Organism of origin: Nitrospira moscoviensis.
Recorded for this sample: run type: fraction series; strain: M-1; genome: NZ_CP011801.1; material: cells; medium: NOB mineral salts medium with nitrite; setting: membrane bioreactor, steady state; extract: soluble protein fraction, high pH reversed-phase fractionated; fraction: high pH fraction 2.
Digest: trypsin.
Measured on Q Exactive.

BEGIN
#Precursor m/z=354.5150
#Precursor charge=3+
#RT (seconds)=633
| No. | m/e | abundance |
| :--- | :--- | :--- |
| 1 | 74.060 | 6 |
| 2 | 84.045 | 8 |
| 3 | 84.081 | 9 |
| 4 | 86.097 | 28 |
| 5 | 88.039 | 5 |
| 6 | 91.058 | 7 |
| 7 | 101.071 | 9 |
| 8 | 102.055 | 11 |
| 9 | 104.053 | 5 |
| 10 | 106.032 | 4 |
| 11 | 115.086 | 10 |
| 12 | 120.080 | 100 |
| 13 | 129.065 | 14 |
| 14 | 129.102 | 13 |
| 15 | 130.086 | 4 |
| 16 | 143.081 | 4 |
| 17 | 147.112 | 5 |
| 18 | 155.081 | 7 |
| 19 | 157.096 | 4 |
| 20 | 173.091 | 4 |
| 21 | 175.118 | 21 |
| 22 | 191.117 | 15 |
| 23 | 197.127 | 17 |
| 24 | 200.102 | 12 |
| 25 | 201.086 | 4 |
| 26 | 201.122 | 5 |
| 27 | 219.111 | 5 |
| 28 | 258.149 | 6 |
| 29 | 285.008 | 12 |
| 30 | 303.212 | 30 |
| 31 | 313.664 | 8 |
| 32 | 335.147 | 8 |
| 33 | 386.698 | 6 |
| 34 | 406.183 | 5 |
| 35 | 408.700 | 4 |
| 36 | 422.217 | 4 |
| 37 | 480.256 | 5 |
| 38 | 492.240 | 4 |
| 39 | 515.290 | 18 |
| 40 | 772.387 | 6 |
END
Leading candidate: FAAGAEPDKR
Probability: 99%
Next best: none
Modifications: none
Calculated monoisotopic mass: 1060.5302 Da
Intensity explained: 68%
Bond coverage: 5 of 9
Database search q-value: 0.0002
Taxon: Nitrospira moscoviensis
Stretches of unproven order: F1-A2, G4-E6, P7-D8
Fragment assignments:
immonium E-H2O 84.045
immonium K-NH3 84.081
immonium D 88.039
int AG-CO 101.071
immonium E 102.055
int AA-CO 115.086
immonium F 120.080
int AG 129.065
int AA 143.081
int AE-CO 173.091
y1 175.118
a2 191.117
int AAG 200.102
int AE 201.086
b2 219.111
y4(2+) 258.149
y2 303.212
y5-H2O(2+) 313.664
y7(2+) 386.698
y8(2+) 422.217
y4 515.290
y7 772.387